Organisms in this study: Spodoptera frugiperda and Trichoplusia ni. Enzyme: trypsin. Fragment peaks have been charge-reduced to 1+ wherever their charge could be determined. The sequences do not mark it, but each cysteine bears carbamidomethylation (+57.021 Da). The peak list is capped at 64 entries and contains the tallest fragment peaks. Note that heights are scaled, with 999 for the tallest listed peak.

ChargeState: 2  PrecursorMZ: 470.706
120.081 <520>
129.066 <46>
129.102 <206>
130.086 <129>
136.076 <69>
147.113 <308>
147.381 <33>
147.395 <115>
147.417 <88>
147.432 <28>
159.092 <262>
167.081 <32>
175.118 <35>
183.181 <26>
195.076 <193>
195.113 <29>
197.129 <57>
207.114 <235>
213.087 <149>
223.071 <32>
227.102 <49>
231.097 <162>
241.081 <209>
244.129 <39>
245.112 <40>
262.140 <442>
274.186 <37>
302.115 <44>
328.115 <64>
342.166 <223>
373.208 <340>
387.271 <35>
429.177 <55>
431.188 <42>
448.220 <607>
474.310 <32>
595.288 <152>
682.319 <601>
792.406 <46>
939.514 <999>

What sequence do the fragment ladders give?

The precursor's neutral mass is 939.397 Da, given m/z 470.706 and charge 2+.

y series, read from the C-terminus, starting from water plus a proton (19.018):
y1 147.113: +128.095 = K
y2 262.140: +115.027 = D
y3 448.220: +186.080 = W
y4 595.288: +147.068 = F
y5 682.319: +87.031 = S
Remaining mass between the last y ion and MH+: 258.09 = perhaps E + E

Partial sequence: [258.09 Da]SFWDK.

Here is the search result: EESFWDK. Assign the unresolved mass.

258.09 Da is EE, whose residues add up to 258.085.
Total: 939.397 Da calculated, 939.397 Da from the precursor.

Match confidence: 98%
Explained peaks: y1 +K 147.113, y2 +D 262.140, y3 +W 448.220, y4 +F 595.288, y5 +S 682.319, y1-18 129.102, y1-17 130.086, y2-18 244.129, y2-17 245.112, b2-18 241.081, b3-18 328.115, a2 231.097, int(WD) 302.115, immonium F 120.081, immonium W 159.092